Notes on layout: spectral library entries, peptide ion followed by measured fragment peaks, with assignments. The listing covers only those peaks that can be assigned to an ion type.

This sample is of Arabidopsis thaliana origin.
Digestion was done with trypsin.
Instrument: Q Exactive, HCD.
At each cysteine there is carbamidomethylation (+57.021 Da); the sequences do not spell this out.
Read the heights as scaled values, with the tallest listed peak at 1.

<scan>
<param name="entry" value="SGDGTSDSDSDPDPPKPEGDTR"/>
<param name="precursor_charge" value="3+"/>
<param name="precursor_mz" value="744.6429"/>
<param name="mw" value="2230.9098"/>
<mz_values>145.060 213.086 226.155 260.087 276.166 317.109 323.207 400.146 405.123 418.156 450.232 487.177 498.758 602.204 604.797 662.310 674.311 689.231 705.821 763.345 802.407 806.856 864.372 907.885 986.919 996.510 1006.322 1024.327 1208.585 1218.390</mz_values>
<intensity_values>0.13 0.06 0.03 0.13 0.74 0.04 0.14 0.15 0.05 0.06 0.05 0.04 1.00 0.04 0.27 0.04 0.21 0.03 0.07 0.05 0.04 0.16 0.10 0.23 0.06 0.48 0.05 0.04 0.07 0.03</intensity_values>
<label>"b2" "int(DP)" "int(PK)" "b3" "y2" "b4" "int(PPK)" "b5-H2O" "int(SDSD)" "b5" "y8++" "b6-H2O" "y9++" "b7-H2O" "y11++" "y12++" "y6" "b8-H2O" "y13++" "y14++" "y7" "y15++" "y16++" "y17++" "y19++" "y9" "b11-H2O" "b11" "y11" "b13-H2O"</label>
</scan>
Posterior probability: 99%

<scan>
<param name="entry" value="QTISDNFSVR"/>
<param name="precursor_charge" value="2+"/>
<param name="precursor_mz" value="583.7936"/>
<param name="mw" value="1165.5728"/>
<mz_values>120.081 173.128 175.119 183.113 187.144 201.123 202.119 212.103 213.087 215.138 230.113 325.186 361.220 508.288 527.245 574.787 622.330 737.357 807.366 824.389 937.472 1038.525</mz_values>
<intensity_values>0.10 0.07 0.23 0.06 0.05 0.63 0.10 0.28 0.05 0.08 0.14 0.11 0.16 0.16 0.06 0.72 0.34 0.28 0.10 1.00 0.49 0.09</intensity_values>
<label>"imm F" "int(IS-CO)" "y1" "int(IS-H2O)" "int(TI-CO)" "int(IS)" "a2" "b2-H2O" "b2-NH3" "int(TI)" "b2" "b3-H2O" "y3" "y4" "b5-H2O" "parent-H2O++" "y5" "y6" "y7-NH3" "y7" "y8" "y9"</label>
</scan>
Posterior probability: 99%

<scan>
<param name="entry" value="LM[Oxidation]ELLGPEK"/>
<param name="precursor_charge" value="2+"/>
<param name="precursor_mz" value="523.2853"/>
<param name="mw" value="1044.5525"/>
<mz_values>129.102 130.086 143.118 147.113 155.081 171.113 197.129 215.139 225.124 227.102 243.135 258.145 261.127 277.086 284.123 284.197 326.172 355.201 373.208 390.169 430.230 434.742 439.255 466.741 491.285 503.255 543.315 656.399 767.431 785.440 868.477 932.474</mz_values>
<intensity_values>0.28 0.12 0.08 0.25 0.06 0.10 0.30 0.12 0.05 0.06 0.05 0.06 0.34 0.08 0.07 0.09 0.09 0.03 0.23 0.28 0.62 0.15 0.03 0.10 0.37 0.11 0.39 0.28 0.18 1.00 0.18 0.30</intensity_values>
<label>"y1-H2O" "y1-NH3" "int(LG-CO)" "y1" "int(GP)" "int(LG)" "b2-CH4SO" "int(EL-CO)" "int(EL-H2O)" "int(PE)" "int(EL)" "y2-H2O" "b2" "int(M[Oxidation]E)" "int(GPE)" "int(LLG)" "b3-CH4SO" "y3-H2O" "y3" "b3" "y4" "y8-CH4SO++" "b4-CH4SO" "y8++" "parent-CH4SO++" "b4" "y5" "y6" "y7-H2O" "y7" "y8-CH4SO" "y8"</label>
</scan>
Posterior probability: 99%

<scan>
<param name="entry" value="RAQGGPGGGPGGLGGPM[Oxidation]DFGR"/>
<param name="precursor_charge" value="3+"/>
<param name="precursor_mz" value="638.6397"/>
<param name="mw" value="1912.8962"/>
<mz_values>127.087 143.118 155.081 171.113 175.119 200.103 212.103 232.140 269.124 341.175 356.205 369.664 379.209 382.210 398.177 418.210 426.687 437.719 438.215 446.722 466.227 466.725 470.248 475.233 494.236 556.775 560.291 588.775 624.319 632.636 641.273 674.322 681.342 710.373 731.347 738.359 788.368 795.343 852.366 864.438 892.439 901.448 949.459 958.468 965.444 1015.488 1022.467 1034.545 1062.542 1079.498 1119.564 1176.557</mz_values>
<intensity_values>0.05 0.07 0.09 0.06 0.12 0.07 0.19 0.13 0.06 0.08 0.06 0.45 0.30 0.06 0.22 0.09 0.19 0.12 0.10 0.27 0.07 0.10 0.15 0.26 0.16 0.07 0.06 0.20 0.11 0.14 0.06 0.14 0.20 0.11 0.15 0.97 0.69 0.24 1.00 0.06 0.11 0.09 0.76 0.06 0.11 0.08 0.09 0.12 0.23 0.14 0.10 0.07</intensity_values>
<label>"int(GP-CO)" "int(GL-CO)" "int(GP)" "int(GL)" "y1" "int(AQ)" "int(GGP)" "y2" "int(GGPG)" "b8++" "b3" "y6++" "y3" "int(PGGLG)" "y7++" "b10++" "y8++" "b11-H2O++" "b11-NH3++" "b11++" "b12-H2O++" "b12-NH3++" "b5" "b12++" "y4" "y12-CH4SO++" "b14++" "y12++" "b7" "parent-H2O+++" "y5" "y6-CH4SO" "b8" "a9" "y7-CH4SO" "b9" "y8-CH4SO" "y7" "y8" "a11" "b11" "y9-CH4SO" "b12" "y10-CH4SO" "y9" "y11-CH4SO" "y10" "a13" "b13" "y11" "b14" "y12"</label>
</scan>
Posterior probability: 99%

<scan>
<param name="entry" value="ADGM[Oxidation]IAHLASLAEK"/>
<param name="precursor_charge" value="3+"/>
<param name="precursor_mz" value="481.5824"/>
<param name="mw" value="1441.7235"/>
<mz_values>129.102 130.086 147.112 159.076 187.071 201.086 201.123 205.063 209.103 244.092 258.145 276.155 318.146 320.090 322.187 347.193 434.748 470.269 526.808 547.308 596.839 618.343 628.836 654.349 677.343 686.353 731.427 868.483 939.526 1052.608</mz_values>
<intensity_values>1.00 0.49 0.90 0.98 0.82 0.16 0.29 0.37 0.17 0.21 0.41 0.34 0.16 0.38 0.18 0.44 0.57 0.49 0.54 0.45 0.67 0.79 1.00 0.58 0.19 0.69 0.64 0.71 0.62 0.23</intensity_values>
<label>"y1-H2O" "y1-NH3" "y1" "a2" "b2" "int(AE)" "int(SL)" "int(GM[Oxidation])" "int(AH)" "b3" "y2-H2O" "y2" "int(GM[Oxidation]I)" "int(DGM[Oxidation])" "int(IAH)" "y3" "y8++" "y9++" "y10++" "y5" "y12-CH4SO++" "y6" "y12++" "y13-CH4SO++" "y13-H2O++" "y13++" "y7" "y8" "y9" "y10"</label>
</scan>
Posterior probability: 99%

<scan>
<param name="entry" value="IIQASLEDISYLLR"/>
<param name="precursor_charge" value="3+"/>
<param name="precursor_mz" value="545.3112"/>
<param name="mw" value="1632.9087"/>
<mz_values>136.075 172.108 173.128 175.118 199.180 200.103 201.123 223.107 227.066 227.175 229.119 242.149 245.077 251.102 271.177 288.202 313.187 355.234 358.161 384.260 400.219 401.285 426.270 495.290 513.305 564.350 608.377 626.388 651.381 755.422 764.468 870.451 879.492 1008.530</mz_values>
<intensity_values>0.17 0.04 0.07 0.15 0.23 0.06 0.16 0.11 0.04 0.10 0.03 0.18 0.05 0.06 0.04 0.10 0.04 0.14 0.04 0.04 0.03 0.26 0.08 0.08 0.07 0.40 0.08 0.04 1.00 0.04 0.12 0.09 0.19 0.05</intensity_values>
<label>"imm Y" "int(QA-CO)" "int(SL-CO)" "y1" "a2" "int(QA)" "int(SL)" "int(SY-CO)" "int(ED-H2O)" "b2" "int(DI)" "int(IQ)" "int(ED)" "int(SY)" "y2-NH3" "y2" "int(IQA)" "b3" "int(LED)" "y3-NH3" "int(IQAS)" "y3" "b4" "b5-H2O" "b5" "y4" "b6-H2O" "b6" "y5" "b7" "y6" "b8" "y7" "y8"</label>
</scan>
Posterior probability: 99%